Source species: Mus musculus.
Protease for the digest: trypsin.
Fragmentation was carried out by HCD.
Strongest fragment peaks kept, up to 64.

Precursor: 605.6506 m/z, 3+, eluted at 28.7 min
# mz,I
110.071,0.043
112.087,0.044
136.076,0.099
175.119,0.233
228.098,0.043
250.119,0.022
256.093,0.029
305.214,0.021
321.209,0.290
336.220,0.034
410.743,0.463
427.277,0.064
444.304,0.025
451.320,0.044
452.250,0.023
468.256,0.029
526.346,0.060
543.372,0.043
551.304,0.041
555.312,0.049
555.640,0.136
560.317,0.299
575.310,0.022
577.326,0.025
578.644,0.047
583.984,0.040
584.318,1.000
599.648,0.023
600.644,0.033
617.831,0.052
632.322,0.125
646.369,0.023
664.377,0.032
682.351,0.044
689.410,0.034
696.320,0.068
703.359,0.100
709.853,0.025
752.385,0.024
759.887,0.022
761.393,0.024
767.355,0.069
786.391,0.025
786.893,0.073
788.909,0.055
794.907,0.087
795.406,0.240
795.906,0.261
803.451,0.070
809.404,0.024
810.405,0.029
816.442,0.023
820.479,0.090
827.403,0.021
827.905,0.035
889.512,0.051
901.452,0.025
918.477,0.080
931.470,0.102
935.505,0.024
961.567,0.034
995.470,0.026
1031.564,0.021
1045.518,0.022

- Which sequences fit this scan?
  [TMTpro]-M[Oxidation]EDALDNYVIRGV
Confidence in the match: 90%

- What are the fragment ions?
  R-NH3 immonium (112.087), Y immonium (136.076), y7^2+ (410.743), y4-NH3 (427.277), y4 (444.304), b1 (452.250), y8^2+ (468.256), y5-NH3 (526.346), y5 (543.372), y10-H2O^2+ (551.304), y10^2+ (560.317), precursor-CH4SO^3+ (584.318), precursor-H2O^3+ (599.648), y11^2+ (617.831), y12^2+ (682.351), y6-NH3 (689.410), b3 (696.320), b4-CH4SO (703.359), b4 (767.355), y7-NH3 (803.451), y7 (820.479), y8-NH3 (918.477), y8 (935.505), b6 (995.470), y9-NH3 (1031.564), b7-CH4SO (1045.518)

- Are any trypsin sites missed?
  1; cleavage was missed after R11.

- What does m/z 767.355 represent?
  m/z 767.355 is identified as b4, representing the first 4 residues (MEDA), charge 1+.

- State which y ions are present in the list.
  y4, y5, y7, y8, y10, y11 and y12.